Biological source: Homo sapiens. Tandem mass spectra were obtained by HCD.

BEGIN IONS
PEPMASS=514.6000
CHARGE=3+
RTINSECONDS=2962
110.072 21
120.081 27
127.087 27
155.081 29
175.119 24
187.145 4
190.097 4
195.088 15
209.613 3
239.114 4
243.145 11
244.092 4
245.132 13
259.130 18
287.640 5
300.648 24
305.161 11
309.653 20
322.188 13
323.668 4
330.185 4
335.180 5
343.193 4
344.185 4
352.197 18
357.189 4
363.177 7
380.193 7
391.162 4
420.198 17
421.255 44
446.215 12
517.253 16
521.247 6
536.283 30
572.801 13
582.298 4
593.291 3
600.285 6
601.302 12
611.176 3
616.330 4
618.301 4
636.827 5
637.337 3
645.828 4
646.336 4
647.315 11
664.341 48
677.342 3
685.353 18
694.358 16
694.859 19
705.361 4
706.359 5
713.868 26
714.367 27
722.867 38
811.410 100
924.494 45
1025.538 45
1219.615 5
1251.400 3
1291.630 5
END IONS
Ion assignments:
  175.119 y1 +R
  322.188 y2 +F
  421.255 y3 +V
  536.283 y4 +D
  664.341 y5 +Q
  811.410 y6 +F
  924.494 y7 +L
  1025.538 y8 +T
  1219.615 y10 +GH
  645.828 y11++ +A
  694.358 y12++ +P
  722.867 y13++ +G
  155.081 b2 +PG
  380.193 b5 +PAG
  517.253 b6 +H
  259.130 b6++
  618.301 b7 +T
  309.653 b7++
  646.336 y5-H2O
  647.315 y5-NH3
  323.668 y5-H2O++
  572.801 y9-H2O++
  636.827 y11-H2O++
  685.353 y12-H2O++
  713.868 y13-H2O++
  305.161 b4-H2O
  600.285 b7-H2O
  300.648 b7-H2O++
  357.189 b8-H2O++
  127.087 a2
  352.197 a5
  195.088 int. GH
  239.114 int. HT
  244.092 int. QD
  363.177 int. PAGH
  391.162 int. FQD
  110.072 immonium H
  120.081 immonium F
  694.859 y12++ isotope
  714.367 y13-H2O++ isotope
Top hit: PGPAGHTLFQDVFR (0.99)
Mods: none
Molecular formula: C71H104N20O19
Calculated mass: 1540.7787 Da
Error: -0.3 ppm
Bonds covered: 13 of 13
Precursor neutral mass: 1540.778 Da
Order taken from the database: none